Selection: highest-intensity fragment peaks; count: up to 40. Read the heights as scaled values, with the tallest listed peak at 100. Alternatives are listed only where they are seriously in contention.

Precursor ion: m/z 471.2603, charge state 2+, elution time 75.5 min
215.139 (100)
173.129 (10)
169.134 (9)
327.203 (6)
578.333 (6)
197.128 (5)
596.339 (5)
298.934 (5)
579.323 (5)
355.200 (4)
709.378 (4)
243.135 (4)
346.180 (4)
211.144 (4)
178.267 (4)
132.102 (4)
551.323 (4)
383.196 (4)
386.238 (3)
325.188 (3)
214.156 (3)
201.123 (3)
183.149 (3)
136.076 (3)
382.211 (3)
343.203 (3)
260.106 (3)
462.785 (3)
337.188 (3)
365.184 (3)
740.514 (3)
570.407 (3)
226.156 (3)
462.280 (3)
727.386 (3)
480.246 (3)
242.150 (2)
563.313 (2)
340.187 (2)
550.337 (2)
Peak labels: y_2 at 215.139, y_3 at 346.180, b_2 at 242.150, b_3 at 343.203, b_6 at 596.339, b_7 at 727.386, y_2-H2O at 197.128, b_3-H2O at 325.188, b_4-H2O at 382.211, b_4-NH3 at 383.196, b_5-NH3 at 480.246, b_6-H2O at 578.333, b_6-NH3 at 579.323, b_7-H2O at 709.378, a_2 at 214.156, TGPV internal at 355.200
Sequence: QLTGPVMPV
ID confidence: almost certain, 98%
Modified residues: none
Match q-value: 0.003
Organism: Homo sapiens
Observed mass: 940.506 Da

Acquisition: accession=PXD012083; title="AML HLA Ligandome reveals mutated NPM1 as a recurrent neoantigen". The specimen is from Homo sapiens. The samples were not digested with a protease. Fragmentation used: HCD.